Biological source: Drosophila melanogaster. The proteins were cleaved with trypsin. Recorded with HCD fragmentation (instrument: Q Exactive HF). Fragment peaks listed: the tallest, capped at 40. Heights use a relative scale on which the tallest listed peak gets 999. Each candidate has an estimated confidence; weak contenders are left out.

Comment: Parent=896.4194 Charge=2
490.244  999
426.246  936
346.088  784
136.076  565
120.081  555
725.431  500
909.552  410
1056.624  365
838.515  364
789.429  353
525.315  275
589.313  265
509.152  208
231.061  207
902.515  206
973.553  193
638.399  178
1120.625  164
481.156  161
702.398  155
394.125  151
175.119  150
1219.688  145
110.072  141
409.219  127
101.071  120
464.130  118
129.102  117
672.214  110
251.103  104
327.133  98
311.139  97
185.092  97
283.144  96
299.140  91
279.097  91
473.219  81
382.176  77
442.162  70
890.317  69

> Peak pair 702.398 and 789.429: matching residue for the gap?
Subtraction gives 87.031, which matches the residue mass of serine (S) (87.032).

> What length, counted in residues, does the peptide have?
It has 15 residues.

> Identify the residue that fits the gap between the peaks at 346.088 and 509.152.
Peak-to-peak difference 163.064; matches tyrosine (Y), residue mass 163.063.

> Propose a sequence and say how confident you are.
#1 DDDYYFALSLVPAM(+15.99)R: 0.99

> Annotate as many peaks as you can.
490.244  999 y4+
426.246  936 y4-CH4SO+
346.088  784 b3+
136.076  565 imm Y
120.081  555 imm F
725.431  500 y7-CH4SO+
909.552  410 y9-CH4SO+
1056.624  365 y10-CH4SO+
838.515  364 y8-CH4SO+
789.429  353 y7+
525.315  275 y5-CH4SO+
589.313  265 y5+
509.152  208 b4+
231.061  207 b2+
902.515  206 y8+
973.553  193 y9+
638.399  178 y6-CH4SO+
1120.625  164 y10+
481.156  161 a4+
702.398  155 y6+
394.125  151 int(DDY)
175.119  150 y1+
1219.688  145 y11-CH4SO+
110.072  141 n/a
409.219  127 n/a
101.071  120 n/a
464.130  118 n/a
129.102  117 n/a
672.214  110 b5+
251.103  104 int(DY-CO)
327.133  98 int(YY)
311.139  97 int(YF)
185.092  97 n/a
283.144  96 int(YF-CO)
299.140  91 int(YY-CO)
279.097  91 int(DY)
473.219  81 y4-NH3+
382.176  77 int(YFA)
442.162  70 int(DYY)
890.317  69 b7+

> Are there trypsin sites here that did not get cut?
Missed cleavages: none.